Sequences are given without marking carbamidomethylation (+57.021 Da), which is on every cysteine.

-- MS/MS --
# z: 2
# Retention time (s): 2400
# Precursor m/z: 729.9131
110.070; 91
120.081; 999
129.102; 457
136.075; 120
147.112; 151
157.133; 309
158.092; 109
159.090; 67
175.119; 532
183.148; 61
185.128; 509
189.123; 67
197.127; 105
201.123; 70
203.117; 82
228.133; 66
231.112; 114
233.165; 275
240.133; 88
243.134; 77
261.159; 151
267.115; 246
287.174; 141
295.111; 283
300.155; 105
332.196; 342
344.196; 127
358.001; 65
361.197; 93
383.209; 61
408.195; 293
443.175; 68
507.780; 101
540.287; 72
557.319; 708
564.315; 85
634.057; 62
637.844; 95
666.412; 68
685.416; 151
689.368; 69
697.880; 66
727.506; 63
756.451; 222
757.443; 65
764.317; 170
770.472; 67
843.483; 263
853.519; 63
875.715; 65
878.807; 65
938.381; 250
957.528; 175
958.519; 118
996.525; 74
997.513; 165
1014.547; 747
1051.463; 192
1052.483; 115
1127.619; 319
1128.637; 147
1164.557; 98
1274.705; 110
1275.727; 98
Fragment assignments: y1 +R = 175.119, y2 +W = 361.197, y4 +PV = 557.319, y5 +K = 685.416, y6 +A = 756.451, y7 +S = 843.483, y8 +N = 957.528, y9 +G = 1014.547, y9^2 = 507.780, y10 +L = 1127.619, y10^2 = 564.315, y11 +F = 1274.705, y11^2 = 637.844, b2 +AL = 185.128, b3 +F = 332.196, y1-17 = 158.092, y4-17 = 540.287, y9-18 = 996.525, y9-17 = 997.513, a2 = 157.133, int(PV) = 197.127, int(LF-28) = 233.165, int(LF) = 261.159, int(PVW) = 383.209, Imm-F = 120.081, Imm-W = 159.090
Sequences that fit:
- ALFLGNSAKPVWR | almost certain
Precursor mass error: -1.8 ppm | Explained intensity: 60% | Cleavages seen: 10 of 12 | Stretches of unproven order: A1-L2, P10-V11

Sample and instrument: Experimental condition: run type: standard. MS2 fragmentation method: HCD. The sample consists of synthetic peptides.